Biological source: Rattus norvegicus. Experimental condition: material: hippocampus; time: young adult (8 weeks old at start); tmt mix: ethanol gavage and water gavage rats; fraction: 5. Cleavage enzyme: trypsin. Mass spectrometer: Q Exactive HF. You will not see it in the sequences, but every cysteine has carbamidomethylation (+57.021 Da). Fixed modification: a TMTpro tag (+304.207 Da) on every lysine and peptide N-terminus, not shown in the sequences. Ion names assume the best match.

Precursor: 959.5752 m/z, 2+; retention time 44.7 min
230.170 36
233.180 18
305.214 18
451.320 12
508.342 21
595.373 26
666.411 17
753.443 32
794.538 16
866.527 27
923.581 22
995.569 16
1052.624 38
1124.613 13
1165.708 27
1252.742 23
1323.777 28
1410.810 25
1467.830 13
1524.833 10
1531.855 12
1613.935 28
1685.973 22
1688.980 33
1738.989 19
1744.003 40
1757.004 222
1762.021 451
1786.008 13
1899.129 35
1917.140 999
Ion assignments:
305.21 → intact tag
451.32 → y1
508.34 → y2
595.37 → y3
666.41 → y4
753.44 → y5
794.54 → b2
866.53 → y6
923.58 → b3
995.57 → y7
1052.62 → b4
1124.61 → y8
1165.71 → b5
1252.74 → b6
1323.78 → b7
1410.81 → b8
1467.83 → b9
ID: GKEELSASGK
Confidence: 99%
Calculated monoisotopic mass: 1917.1353 Da | Mass error: +0.3 ppm | Explained intensity: 16% | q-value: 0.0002 | Precursor neutral mass: 1917.136 Da | Order not fixed by the main ion series: G1-K2